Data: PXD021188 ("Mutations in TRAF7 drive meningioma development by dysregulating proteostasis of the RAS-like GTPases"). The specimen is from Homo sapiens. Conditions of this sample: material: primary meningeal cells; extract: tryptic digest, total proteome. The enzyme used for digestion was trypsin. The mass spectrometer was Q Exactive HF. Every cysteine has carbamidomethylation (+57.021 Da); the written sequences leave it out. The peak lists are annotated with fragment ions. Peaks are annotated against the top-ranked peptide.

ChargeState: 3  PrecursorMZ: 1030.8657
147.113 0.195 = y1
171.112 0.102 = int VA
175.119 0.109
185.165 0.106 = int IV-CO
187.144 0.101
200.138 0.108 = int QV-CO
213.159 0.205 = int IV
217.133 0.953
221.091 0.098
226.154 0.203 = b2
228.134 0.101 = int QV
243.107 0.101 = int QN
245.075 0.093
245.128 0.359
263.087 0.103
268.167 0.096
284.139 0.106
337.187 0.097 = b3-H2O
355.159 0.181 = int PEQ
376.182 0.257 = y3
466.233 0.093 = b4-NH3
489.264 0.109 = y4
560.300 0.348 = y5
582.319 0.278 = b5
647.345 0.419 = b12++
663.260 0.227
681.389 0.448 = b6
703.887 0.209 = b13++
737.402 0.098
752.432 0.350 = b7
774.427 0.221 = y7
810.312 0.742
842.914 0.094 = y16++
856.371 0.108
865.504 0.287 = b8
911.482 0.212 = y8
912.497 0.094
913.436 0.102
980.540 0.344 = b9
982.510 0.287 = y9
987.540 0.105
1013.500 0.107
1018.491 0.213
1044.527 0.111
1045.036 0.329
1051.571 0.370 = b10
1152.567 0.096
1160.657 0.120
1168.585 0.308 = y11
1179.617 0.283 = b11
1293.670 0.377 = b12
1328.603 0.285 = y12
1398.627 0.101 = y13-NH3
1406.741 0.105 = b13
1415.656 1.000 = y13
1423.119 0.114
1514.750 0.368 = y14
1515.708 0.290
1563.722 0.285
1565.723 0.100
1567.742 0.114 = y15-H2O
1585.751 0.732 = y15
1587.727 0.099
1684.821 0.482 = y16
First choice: KPEQVVALDAQNIVAVSCGEAHTLALNDK, probability 99%
Elemental formula: C132H220N38O45S | Error: -2.0 ppm | Bonds covered: 22 of 28 | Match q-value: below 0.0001 | Source protein: Probable E3 ubiquitin-protein ligase HERC4 (HERC4, Q5GLZ8) | Residues: 74-102 | Species: Homo sapiens | Observed mass: 3089.575 Da | Order not fixed by the main ion series: K1-P2, E3-V5, G19-E20, T23-L24, N27-D28